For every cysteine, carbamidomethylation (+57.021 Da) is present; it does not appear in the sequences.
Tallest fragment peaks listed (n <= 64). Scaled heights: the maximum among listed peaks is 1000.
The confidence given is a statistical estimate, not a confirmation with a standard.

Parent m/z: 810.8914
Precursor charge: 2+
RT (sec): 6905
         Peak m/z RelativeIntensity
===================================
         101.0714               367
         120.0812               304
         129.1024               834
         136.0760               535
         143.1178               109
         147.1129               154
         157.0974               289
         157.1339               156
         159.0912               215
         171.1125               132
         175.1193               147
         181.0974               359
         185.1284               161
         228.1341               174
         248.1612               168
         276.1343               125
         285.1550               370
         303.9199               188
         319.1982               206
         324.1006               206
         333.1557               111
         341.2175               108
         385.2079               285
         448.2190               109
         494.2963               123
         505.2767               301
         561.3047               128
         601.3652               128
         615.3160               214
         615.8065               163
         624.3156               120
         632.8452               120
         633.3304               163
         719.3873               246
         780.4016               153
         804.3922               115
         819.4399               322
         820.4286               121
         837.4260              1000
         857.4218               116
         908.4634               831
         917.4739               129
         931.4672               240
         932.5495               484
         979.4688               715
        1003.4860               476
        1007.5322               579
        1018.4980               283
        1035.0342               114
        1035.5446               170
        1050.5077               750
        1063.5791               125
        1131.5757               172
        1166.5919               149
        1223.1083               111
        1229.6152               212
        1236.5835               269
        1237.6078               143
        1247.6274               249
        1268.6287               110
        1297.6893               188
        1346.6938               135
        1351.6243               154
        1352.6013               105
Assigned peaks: 175.12 is y1 | 601.37 is y5 | 819.44 is y7 | 979.47 is y8 | 1050.51 is y9 | 1236.58 is y10 | 1351.62 is y11 | 157.10 is b2 | 385.21 is b4 | 624.32 is b6-H2O | 129.10 is a2 | 159.09 is imm W
Possible identities:
* VGLDWACSMAEILR | good
Modifications: only the fixed ones | Monoisotopic mass: 1619.7800 Da | Precursor mass error: -7.2 ppm | Protein match: Zinc finger ZZ-type and EF-hand domain-containing protein 1 (Zzef1, Q5SSH7) | Residues: 2160-2173 | Measured neutral mass: 1619.768 Da | Order taken from the database: V1-G2, S8-M9, A10-L13

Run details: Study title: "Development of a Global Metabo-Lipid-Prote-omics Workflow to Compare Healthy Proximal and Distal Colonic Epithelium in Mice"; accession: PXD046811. The specimen is from Mus musculus. Conditions of this sample: genotype: wild type; health: healthy. Enzyme used for proteolysis: trypsin. Note that the data were acquired on Q Exactive HF-X with HCD fragmentation.